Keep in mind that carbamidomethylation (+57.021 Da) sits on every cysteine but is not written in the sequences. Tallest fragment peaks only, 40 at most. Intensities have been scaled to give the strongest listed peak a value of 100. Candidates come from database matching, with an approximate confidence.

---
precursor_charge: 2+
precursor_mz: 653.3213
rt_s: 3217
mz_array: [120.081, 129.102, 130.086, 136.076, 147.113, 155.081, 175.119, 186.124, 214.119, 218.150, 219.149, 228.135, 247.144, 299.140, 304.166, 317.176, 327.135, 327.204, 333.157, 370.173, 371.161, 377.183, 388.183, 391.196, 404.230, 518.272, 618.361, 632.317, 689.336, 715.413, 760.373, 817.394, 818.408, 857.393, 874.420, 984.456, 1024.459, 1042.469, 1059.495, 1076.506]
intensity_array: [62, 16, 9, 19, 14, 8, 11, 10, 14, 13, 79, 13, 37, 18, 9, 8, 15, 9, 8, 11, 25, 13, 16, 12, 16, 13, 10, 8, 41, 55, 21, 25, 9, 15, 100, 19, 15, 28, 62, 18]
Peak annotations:
ion	m/z
y1	147.113
y2	218.150
y3	404.230
y4	518.272
y5	632.317
y6	689.336
y7	760.373
y8	817.394
y9	874.420
y11	1059.495
b2	247.144
b3	304.166
y1-18	129.102
y1-17	130.086
y9-17	857.393
y11-17	1042.469
a2	219.149
internal-FGQ	333.157
imm(F)	120.081
Best match: VFGQGGAGNNWAK
Certainty: 0.99
Not ruled out: none close
PTMs: none | Theoretical neutral mass: 1304.6262 Da | Error: +1.4 ppm | Intensity explained: 64% | Backbone bonds with an ion: 11 of 12 | Precursor neutral mass: 1304.628 Da | Order not fixed by the main ion series: V1-F2

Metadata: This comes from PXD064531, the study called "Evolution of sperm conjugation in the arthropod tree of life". The sample: organism: Cuerna striata; material: spermatostyles (pooled from several males); extract: SDS-PAGE gel slice, in-gel tryptic digest; fraction: gel slice 3. Proteins were digested with trypsin. Instrument = Orbitrap Fusion Lumos.